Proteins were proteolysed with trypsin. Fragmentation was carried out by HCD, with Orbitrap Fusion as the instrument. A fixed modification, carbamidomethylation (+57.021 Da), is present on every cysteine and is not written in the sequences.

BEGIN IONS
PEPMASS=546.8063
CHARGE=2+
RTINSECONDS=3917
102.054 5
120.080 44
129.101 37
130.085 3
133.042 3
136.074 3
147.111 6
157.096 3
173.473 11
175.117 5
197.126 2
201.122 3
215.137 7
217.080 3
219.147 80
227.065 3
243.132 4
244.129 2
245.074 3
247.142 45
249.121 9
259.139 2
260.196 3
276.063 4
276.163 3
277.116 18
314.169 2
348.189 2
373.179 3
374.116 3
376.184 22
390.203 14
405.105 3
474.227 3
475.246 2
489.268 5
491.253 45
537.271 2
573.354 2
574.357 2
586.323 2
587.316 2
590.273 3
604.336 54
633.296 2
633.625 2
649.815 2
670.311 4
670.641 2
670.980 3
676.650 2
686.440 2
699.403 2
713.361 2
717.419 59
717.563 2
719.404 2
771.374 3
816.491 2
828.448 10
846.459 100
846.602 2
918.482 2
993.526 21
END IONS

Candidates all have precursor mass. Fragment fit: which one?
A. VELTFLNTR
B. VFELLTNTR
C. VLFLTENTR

VFELLTNTR, candidate B. Matching the b and y ions to the spectrum gives 5 for A, 12 for B and 6 for C.

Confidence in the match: high, 99%
Matched peaks: E immonium = 102.054 | F immonium = 120.080 | y1+ = 175.117 | LT-H2O internal = 197.126 | LT internal = 215.137 | a2+ = 219.147 | EL internal = 243.132 | b2+ = 247.142 | FE-CO internal = 249.121 | y2-NH3+ = 259.139 | y2+ = 276.163 | FE internal = 277.116 | a3+ = 348.189 | y3-NH3+ = 373.179 | b3+ = 376.184 | y3+ = 390.203 | y4-NH3+ = 474.227 | b4+ = 489.268 | y4+ = 491.253 | y5-H2O+ = 586.323 | y5+ = 604.336 | y6-H2O+ = 699.403 | y6+ = 717.419 | y7-H2O+ = 828.448 | y7+ = 846.459 | b8+ = 918.482 | y8+ = 993.526